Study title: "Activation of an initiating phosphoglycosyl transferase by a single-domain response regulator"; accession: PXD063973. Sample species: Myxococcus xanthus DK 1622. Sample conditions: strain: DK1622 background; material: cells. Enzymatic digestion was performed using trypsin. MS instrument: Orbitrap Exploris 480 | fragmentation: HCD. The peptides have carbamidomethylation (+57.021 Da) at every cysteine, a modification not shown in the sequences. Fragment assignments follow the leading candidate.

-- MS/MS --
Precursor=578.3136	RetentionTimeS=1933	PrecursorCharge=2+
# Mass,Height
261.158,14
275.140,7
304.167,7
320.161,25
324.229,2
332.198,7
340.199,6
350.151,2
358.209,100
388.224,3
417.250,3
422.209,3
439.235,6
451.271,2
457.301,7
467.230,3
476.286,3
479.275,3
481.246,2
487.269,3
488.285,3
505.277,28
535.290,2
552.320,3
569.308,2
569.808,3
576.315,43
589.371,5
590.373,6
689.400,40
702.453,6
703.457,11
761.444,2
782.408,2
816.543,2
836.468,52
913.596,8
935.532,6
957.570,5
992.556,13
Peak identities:
mz,ion
358.209,y4
836.468,y8
576.315,y6
689.400,y7
505.277,y5
320.161,b3
261.158,y3
992.556,y10
304.167,internal-GVF
332.198,internal-FLA
935.532,y9
340.199,y4-H2O
439.235,a4
467.230,b4
417.250,internal-GVFL
569.308,parent-H2O 2+
Rank 1: YGVFLAFPGGK, 99%
Formula: C58H82N12O13; Precursor error: +0.2 ppm; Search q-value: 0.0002; Organism: Myxococcus xanthus; Precursor neutral mass: 1154.613 Da; Order taken from the database: G9-K11